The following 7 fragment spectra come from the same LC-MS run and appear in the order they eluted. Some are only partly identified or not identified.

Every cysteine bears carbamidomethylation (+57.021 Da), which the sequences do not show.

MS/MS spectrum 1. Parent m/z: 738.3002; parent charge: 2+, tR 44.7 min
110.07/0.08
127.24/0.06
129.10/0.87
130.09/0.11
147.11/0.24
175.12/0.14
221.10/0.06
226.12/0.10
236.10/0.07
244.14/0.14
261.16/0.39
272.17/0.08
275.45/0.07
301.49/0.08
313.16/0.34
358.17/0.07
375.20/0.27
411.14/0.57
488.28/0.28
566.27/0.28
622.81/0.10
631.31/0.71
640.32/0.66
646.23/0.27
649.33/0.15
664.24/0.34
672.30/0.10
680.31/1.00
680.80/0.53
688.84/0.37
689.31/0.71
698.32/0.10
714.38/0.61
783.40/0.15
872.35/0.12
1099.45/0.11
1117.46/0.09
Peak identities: {"147.11": "y1 +K", "261.16": "y2 +N", "375.20": "y3 +N", "488.28": "y4 +L", "714.38": "y6 +PE", "244.14": "b2 +SR", "411.14": "b3 +S[Phospho]", "129.10": "y1-18", "130.09": "y1-17", "358.17": "y3-17", "783.40": "y7-98", "313.16": "b3-98", "664.24": "b6-98", "1117.46": "b10-98", "689.31": "p-98(2+)"}
Match: SRS[Phospho]PSS[Phospho]PELNNK
Confidence: good, 90%
Competing matches: SRS[Phospho]PS[Phospho]SPELNNK (speculative, 5%)
These differ only in where the modification sits.

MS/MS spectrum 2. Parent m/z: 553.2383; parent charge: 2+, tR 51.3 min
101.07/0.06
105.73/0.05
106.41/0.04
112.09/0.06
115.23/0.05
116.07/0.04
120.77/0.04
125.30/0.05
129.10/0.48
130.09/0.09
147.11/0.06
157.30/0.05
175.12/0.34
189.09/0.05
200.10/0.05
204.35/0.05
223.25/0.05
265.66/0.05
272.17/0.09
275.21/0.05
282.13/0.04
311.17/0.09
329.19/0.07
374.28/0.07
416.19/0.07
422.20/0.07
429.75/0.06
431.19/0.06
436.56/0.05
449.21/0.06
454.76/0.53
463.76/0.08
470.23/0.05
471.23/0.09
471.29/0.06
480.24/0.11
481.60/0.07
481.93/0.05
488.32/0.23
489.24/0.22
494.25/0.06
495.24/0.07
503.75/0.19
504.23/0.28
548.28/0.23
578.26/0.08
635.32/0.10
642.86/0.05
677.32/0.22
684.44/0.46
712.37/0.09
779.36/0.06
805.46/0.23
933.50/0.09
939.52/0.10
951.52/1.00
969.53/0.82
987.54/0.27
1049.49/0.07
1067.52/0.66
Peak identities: {"147.11": "y1 +K", "275.21": "y2 +K", "374.28": "y3 +V", "488.32": "y4 +N", "684.44": "y6 +PV", "129.10": "y1-18", "130.09": "y1-17", "471.29": "y4-17", "431.19": "b8-98(2+)"}
Match: S[Phospho]SS[Phospho]PVNVKK
Confidence: tentative, 40%
Competing matches: SS[Phospho]S[Phospho]PVNVKK (speculative, 25%); S[Phospho]S[Phospho]SPVNVKK (speculative, 25%)
These differ only in where the modification sits.

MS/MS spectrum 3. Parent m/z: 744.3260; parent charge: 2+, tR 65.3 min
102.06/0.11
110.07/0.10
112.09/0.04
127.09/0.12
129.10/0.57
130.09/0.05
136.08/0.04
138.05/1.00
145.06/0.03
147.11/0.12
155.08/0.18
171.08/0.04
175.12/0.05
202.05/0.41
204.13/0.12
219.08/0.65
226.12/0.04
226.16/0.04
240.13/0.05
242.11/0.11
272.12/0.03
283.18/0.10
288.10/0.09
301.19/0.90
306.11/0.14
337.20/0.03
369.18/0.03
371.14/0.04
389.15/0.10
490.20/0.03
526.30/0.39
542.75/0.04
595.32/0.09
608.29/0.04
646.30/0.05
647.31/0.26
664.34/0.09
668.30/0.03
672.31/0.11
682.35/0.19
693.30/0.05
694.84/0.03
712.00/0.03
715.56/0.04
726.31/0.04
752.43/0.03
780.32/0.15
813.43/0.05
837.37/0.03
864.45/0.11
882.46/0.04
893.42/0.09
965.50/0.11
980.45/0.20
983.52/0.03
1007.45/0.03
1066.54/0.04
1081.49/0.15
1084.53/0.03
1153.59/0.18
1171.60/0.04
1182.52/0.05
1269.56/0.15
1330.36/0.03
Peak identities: {"147.11": "y1 +K", "204.13": "y2 +G", "301.19": "y3 +P", "526.30": "y5 +PQ", "693.30": "y6 +S[Phospho]", "780.32": "y7 +S", "893.42": "y8 +I", "980.45": "y9 +S", "1081.49": "y10 +T", "1182.52": "y11 +T", "1269.56": "y12 +S", "219.08": "b2 +AM[Oxidation]", "306.11": "b3 +S", "129.10": "y1-18", "130.09": "y1-17", "283.18": "y3-18", "595.32": "y6-98", "682.35": "y7-98", "882.46": "y9-98", "983.52": "y10-98", "1171.60": "y12-98", "155.08": "b2-64", "242.11": "b3-64", "288.10": "b3-18", "389.15": "b4-18", "490.20": "b5-18", "226.12": "int(PQ)"}
Match: AM[Oxidation]STTSISS[Phospho]PQPGK
Confidence: firm, 99%
Competing matches: none in contention

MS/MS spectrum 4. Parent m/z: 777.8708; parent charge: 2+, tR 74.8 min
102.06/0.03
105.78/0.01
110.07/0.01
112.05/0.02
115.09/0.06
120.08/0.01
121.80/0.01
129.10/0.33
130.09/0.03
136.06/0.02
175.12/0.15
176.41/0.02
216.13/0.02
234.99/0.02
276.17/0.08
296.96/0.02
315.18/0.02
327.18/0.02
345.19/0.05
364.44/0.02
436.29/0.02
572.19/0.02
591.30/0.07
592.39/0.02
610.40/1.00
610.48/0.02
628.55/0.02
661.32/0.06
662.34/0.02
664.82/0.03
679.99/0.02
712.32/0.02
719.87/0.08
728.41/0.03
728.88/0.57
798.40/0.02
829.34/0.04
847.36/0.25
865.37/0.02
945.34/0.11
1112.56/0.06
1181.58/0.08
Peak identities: {"175.12": "y1 +R", "610.40": "y5", "276.17": "b2 +KF", "945.34": "b9", "1181.58": "y12-98", "591.30": "y12-98(2+)", "345.19": "b3-98", "847.36": "b9-98", "728.88": "p-98(2+)", "436.29": "int(PPLK)", "120.08": "immonium F"}
Match: KFS[Phospho]AGGDSDPPLKR
Confidence: good, 85%
Competing matches: other (speculative, 15%)

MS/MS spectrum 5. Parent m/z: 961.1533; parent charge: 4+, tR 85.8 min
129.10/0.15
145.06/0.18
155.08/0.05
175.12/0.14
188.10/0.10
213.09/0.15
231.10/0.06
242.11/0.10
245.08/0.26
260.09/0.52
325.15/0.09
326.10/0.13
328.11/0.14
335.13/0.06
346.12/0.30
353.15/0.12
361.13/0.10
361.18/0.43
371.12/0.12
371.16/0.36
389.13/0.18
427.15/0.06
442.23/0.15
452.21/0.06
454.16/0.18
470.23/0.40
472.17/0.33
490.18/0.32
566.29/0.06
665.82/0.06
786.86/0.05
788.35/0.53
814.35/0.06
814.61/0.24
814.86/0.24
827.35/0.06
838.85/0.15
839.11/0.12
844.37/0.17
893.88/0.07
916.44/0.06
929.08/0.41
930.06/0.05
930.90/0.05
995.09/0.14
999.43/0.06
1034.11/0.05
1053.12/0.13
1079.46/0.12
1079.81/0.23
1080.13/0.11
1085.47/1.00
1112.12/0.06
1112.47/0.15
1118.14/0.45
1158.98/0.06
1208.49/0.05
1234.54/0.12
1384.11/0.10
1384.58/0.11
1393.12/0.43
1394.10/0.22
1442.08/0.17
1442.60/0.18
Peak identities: {"175.12": "y1 +R", "361.18": "y3 +GE", "788.35": "y8", "916.44": "y9 +K", "566.29": "y11(2+) +KS", "1118.14": "y32(3+)", "145.06": "b2 +SG", "260.09": "b3 +D", "389.13": "b4 +E", "490.18": "b5 +T", "814.35": "b17(2+)", "786.86": "y15-98(2+)", "827.35": "y15-17(2+)", "844.37": "y16-98(2+)", "1393.12": "y27-98(2+)", "371.12": "b4-18", "472.17": "b5-18", "361.13": "a4", "242.11": "int(PGS)", "328.11": "int(DET-18)", "346.12": "int(DET)", "371.16": "int(PGSE)", "470.23": "int(PGSEV)"}
Match: SGDETPGSEVPGDKAAEEQGDDQDS[Phospho]EKSKPAGSDGER
Confidence: fair, 70%
Competing matches: SGDETPGSEVPGDKAAEEQGDDQDSEKS[Phospho]KPAGSDGER (speculative, 15%)
These differ only in where the modification sits.

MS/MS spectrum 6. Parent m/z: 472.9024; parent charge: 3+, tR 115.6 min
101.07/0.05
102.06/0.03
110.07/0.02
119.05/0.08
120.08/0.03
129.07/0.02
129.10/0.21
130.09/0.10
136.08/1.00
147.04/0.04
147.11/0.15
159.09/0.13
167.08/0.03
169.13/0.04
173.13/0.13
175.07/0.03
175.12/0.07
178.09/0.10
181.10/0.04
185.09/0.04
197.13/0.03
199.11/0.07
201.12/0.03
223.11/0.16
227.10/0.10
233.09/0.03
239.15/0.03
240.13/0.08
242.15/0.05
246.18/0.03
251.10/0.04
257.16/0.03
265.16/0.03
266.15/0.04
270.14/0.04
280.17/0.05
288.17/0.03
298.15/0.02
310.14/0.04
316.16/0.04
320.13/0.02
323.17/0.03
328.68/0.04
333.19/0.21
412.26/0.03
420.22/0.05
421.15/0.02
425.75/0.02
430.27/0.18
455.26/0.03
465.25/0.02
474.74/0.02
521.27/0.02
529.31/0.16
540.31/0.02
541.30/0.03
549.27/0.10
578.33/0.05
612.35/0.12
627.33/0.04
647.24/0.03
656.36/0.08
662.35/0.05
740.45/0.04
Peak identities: {"147.11": "y1 +K", "333.19": "y2 +W", "529.31": "y4 +PV", "265.16": "y4(2+)", "251.10": "b2 +YS", "129.10": "y1-18", "130.09": "y1-17", "316.16": "y2-17", "612.35": "y5-98", "740.45": "y6-98", "474.74": "y7-18(2+)", "578.33": "y10-98(2+)", "233.09": "b2-18", "320.13": "b3-18", "223.11": "a2", "310.14": "a3", "169.13": "int(PV-28)", "173.13": "int(SL-28)", "175.07": "int(SS)", "197.13": "int(PV)", "201.12": "int(SL)", "242.15": "int(LQ)", "257.16": "int(QK)", "101.07": "immonium Q", "136.08": "immonium Y", "159.09": "immonium W"}
Match: YSSLQKT[Phospho]PVWK
Confidence: good, 90%
Competing matches: YSS[Phospho]LQKTPVWK (speculative, 5%)
These differ only in where the modification sits.

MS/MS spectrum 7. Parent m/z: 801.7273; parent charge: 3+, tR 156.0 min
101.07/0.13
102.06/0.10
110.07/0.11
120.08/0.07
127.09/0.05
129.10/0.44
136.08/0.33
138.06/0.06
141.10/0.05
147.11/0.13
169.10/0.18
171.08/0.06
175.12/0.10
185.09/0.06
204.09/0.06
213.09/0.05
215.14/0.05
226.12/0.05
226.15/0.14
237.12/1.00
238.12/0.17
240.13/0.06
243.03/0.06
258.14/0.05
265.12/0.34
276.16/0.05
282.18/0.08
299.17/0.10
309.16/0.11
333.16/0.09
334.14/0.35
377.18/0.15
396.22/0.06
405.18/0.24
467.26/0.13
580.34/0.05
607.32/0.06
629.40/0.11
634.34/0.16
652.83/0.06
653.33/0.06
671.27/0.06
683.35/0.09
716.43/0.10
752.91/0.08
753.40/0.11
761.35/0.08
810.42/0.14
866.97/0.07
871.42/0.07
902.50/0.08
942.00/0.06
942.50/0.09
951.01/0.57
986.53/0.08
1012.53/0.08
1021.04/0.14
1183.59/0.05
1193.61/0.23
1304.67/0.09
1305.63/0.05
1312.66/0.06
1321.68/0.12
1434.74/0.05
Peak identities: {"147.11": "y1 +K", "276.16": "y2 +E", "629.40": "y5 +PKK", "716.43": "y6 +S", "1193.61": "y11", "1321.68": "y12 +Q", "1434.74": "y13 +I", "753.40": "y14(2+) +A", "810.42": "y15(2+) +N", "866.97": "y16(2+) +I", "902.50": "y17(2+) +A", "951.01": "y18(2+) +P", "986.53": "y19(2+) +A", "265.12": "b2 +TY", "129.10": "y1-18", "258.14": "y2-18", "1304.67": "y12-17", "652.83": "y12-17(2+)", "942.00": "y18-18(2+)", "942.50": "y18-17(2+)", "1021.04": "y20-98(2+)", "334.14": "b3-98", "405.18": "b4-98", "871.42": "b9-98", "237.12": "a2", "141.10": "int(AP-28)", "169.10": "int(AP)", "185.09": "int(SP)", "226.15": "int(PK)", "240.13": "int(APA)", "282.18": "int(PAI)", "299.17": "int(AIN)", "396.22": "int(PAIN)", "467.26": "int(PAINA)", "580.34": "int(PAINAI)", "101.07": "immonium Q", "102.06": "immonium E", "120.08": "immonium F", "136.08": "immonium Y", "653.33": "y12-17(2+) M+1"}
Match: TYS[Phospho]APAINAIQGGSFESPKKEK
Confidence: firm, 99%
Competing matches: none in contention

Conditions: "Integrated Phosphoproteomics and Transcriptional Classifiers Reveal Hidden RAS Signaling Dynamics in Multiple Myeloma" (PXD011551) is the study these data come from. Taxon: Homo sapiens. Experimental condition: health: multiple myeloma; strain: MM.1S; extract: phosphopeptide enrichment (Fe3+-IMAC). enzyme=trypsin. Run on Q Exactive Plus, fragmented with HCD.